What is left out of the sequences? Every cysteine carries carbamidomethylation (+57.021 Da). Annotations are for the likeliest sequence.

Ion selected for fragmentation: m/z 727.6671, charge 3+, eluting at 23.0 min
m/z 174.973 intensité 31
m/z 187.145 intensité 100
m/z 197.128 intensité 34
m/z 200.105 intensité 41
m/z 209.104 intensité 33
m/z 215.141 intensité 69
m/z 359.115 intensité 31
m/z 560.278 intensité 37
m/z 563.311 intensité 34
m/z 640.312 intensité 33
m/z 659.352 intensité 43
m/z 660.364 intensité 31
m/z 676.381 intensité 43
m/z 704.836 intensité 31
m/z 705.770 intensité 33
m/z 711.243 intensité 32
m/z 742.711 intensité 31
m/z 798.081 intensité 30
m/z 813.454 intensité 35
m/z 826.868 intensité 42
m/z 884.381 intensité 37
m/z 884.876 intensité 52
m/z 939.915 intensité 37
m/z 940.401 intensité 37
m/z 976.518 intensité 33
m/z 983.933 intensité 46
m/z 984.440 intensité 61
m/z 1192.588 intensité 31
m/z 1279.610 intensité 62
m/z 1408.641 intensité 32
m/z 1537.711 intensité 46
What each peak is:
563.31  y5
676.38  y6 +L
813.45  y7 +H
976.52  y8 +Y
1192.59  y10 +SE
1279.61  y11 +S
640.31  y11^2
1408.64  y12 +E
704.84  y12^2
1537.71  y13 +E
826.87  y14^2 +D
884.38  y15^2 +D
983.93  y17^2 +AQ
215.14  b2 +IT
659.35  y6-17
939.92  y16-17^2
197.13  b2-18
187.15  a2
200.11  int. AQ
884.88  y15^2+i
984.44  y17^2+i
Ranked matches:
1) ITAQDDEESSEYHLSESIK | 99%
Modifications: none | Precursor mass error: +1.7 ppm | Intensity explained: 74% | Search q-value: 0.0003 | Stretches of unproven order: I1-T2, A3-Q4, S10-E11, S15-K19

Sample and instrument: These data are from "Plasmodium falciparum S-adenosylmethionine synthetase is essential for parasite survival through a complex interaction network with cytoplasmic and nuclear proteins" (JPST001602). Conditions of this sample: organism: Plasmodium falciparum; strain: NF54; extract: streptavidin pull-down of biotinylated proteins; method: nanoLC-MS/MS Orbitrap Exploris 480 DDA positive mode. Digestion protease: trypsin. Fragmented using HCD.